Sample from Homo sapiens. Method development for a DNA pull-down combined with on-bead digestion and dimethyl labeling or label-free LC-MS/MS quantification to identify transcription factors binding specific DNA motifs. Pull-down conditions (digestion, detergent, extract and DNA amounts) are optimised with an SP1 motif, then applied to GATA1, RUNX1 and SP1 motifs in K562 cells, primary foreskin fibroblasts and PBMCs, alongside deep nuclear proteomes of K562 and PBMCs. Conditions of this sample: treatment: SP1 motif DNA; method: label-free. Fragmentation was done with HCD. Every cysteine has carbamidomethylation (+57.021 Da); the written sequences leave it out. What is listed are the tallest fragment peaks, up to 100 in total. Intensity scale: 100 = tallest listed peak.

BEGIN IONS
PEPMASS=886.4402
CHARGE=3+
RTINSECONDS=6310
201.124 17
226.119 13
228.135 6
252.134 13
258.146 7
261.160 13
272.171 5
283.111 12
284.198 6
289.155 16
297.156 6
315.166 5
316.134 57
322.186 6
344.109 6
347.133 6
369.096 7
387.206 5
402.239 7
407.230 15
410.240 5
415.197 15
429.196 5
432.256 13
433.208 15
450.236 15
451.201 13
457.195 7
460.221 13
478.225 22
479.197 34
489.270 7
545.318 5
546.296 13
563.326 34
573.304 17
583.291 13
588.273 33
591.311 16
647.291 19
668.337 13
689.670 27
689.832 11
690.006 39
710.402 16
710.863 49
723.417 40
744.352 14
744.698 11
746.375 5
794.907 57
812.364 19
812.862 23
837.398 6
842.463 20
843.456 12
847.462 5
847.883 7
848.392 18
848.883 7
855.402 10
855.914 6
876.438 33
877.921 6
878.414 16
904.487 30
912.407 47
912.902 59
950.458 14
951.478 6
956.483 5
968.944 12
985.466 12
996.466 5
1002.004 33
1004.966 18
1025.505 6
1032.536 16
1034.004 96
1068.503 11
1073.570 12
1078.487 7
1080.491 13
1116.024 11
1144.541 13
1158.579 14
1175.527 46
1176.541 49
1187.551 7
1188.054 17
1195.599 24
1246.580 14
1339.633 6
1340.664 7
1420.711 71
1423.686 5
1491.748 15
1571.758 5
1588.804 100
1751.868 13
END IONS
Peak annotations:
int. LSG 258.146
b3 284.198
int. APQ 297.156
int. PAM[Oxidation] 316.134
y2 322.186
b5-H2O 410.240
int. APQY 460.221
int. YPAM[Oxidation] 479.197
y4-H2O 545.318
y4-NH3 546.296
y4 563.326
b6-H2O 573.304
b6 591.311
int. PAM[Oxidation]YPA 647.291
y5 710.402
y11++ 710.863
y12++ 746.375
y13++ 794.907
y6 847.462
y14++ 876.438
y7 904.487
y16++ 985.466
y17-CH4SO++ 1002.004
y17-NH3++ 1025.505
y8 1032.536
y17++ 1034.004
y20++ 1187.551
y20++ isotope 1188.054
y9 1195.599
y11 1420.711
y12 1491.748
y13-NH3 1571.758
y13 1588.804
y14 1751.868
Candidate peptides:
1) GLLSGYPAM[Oxidation]YPAPQYQGHFQLFR (confidence 0.99)
Calculated mass: 2656.2897 Da | Precursor error: +3.4 ppm | Intensity explained: 46% | Bond coverage: 14 of 22 | From protein: Krueppel-like factor 1 (KLF1, Q13351) | Species: Homo sapiens | Order not shown by the fragments: G1-L3, S4-Y6, A8-M9, P13-Q14, Q20-L21, F22-R23